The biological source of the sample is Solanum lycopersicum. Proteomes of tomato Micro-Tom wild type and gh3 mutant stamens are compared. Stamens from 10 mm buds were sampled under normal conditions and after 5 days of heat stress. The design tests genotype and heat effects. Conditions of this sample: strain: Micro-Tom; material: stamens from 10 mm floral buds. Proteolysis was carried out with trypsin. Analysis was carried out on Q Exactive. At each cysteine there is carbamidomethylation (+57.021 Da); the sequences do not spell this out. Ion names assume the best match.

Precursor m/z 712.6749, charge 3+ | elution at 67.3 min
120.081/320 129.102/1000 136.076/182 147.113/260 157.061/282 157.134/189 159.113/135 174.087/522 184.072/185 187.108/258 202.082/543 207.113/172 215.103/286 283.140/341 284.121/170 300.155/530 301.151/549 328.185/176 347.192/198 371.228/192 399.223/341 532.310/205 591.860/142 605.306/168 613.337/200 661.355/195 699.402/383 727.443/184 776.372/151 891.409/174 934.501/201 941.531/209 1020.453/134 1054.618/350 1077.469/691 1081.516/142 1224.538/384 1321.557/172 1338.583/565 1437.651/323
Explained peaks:
147.113 → y1
347.192 → y3
532.310 → y5
661.355 → y6
776.372 → y7
891.409 → y8
1020.453 → y9
1077.469 → y10
1224.538 → y11
1338.583 → y12
1437.651 → y13
202.082 → b2
301.151 → b3
129.102 → y1-H2O
1321.557 → y12-NH3
184.072 → b2-H2O
283.140 → b3-H2O
284.121 → b3-NH3
174.087 → a2
159.113 → int. SV-CO
187.108 → int. SV
215.103 → int. DV
300.155 → int. ALD
328.185 → int. LDV
371.228 → int. SVAL
399.223 → int. VALD
120.081 → immonium F
Match: NSVALDVVNFGEDDEGKAEK
Confidence: firm, 99%
Not ruled out: none
PTMs: none | Calculated monoisotopic mass: 2135.0019 Da | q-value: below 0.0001 | From protein: 26S proteasome non-ATPase regulatory subunit 4 homolog (LOC101263071, A0A3Q7F6N7) | Taxon: Solanum lycopersicum | Precursor neutral mass: 2135.003 Da